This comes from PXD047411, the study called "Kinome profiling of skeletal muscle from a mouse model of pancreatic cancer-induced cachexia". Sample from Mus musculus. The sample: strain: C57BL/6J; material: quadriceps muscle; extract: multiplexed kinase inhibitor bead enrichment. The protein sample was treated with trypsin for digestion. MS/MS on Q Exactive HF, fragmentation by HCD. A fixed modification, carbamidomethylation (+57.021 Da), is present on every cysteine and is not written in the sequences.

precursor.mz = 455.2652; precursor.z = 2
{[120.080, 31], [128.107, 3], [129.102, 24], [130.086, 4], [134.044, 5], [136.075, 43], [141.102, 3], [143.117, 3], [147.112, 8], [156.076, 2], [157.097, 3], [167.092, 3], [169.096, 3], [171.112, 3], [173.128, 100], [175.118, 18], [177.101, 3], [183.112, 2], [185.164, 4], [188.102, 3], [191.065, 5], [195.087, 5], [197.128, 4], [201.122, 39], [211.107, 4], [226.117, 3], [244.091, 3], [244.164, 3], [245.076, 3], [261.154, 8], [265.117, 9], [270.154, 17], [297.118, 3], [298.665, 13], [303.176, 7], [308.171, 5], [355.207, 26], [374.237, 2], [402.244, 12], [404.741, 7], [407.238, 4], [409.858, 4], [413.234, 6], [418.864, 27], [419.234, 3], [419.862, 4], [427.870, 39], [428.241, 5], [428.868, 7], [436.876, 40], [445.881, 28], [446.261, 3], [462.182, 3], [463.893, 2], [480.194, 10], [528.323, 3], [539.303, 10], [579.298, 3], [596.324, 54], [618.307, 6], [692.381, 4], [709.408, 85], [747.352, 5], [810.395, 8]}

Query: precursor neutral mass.
The calculation (m/z − 1.00728) × 2 returns 908.516 Da.

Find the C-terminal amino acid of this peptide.
It is arginine (R).

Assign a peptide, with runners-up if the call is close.
TVLGHVQR
Conf.: very strong

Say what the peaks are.
175.118 y1; 303.176 y2; 402.244 y3; 539.303 y4; 270.154 y4^2+; 596.324 y5; 298.665 y5^2+; 709.408 y6; 355.207 y6^2+; 404.741 y7^2+; 201.122 b2; 579.298 y5-NH3; 692.381 y6-NH3; 183.112 b2-H2O; 173.128 a2; 446.261 parent-H2O^2+; 143.117 LG-CO internal; 167.092 GH-CO internal; 171.112 LG internal; 195.087 GH internal; 308.171 LGH internal; 407.238 VLGH internal

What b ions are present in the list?
b2.

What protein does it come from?
ATP-dependent 6-phosphofructokinase, liver type (Pfkl, P12382), residues 294 to 301; the same sequence is also encoded elsewhere (other genes: 1).

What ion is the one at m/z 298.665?
You are looking at y5^2+ at m/z 298.665, which corresponds to the last 5 residues (GHVQR), charge 2+.

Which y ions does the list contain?
y1, y2, y3, y4, y5, y6 and y7.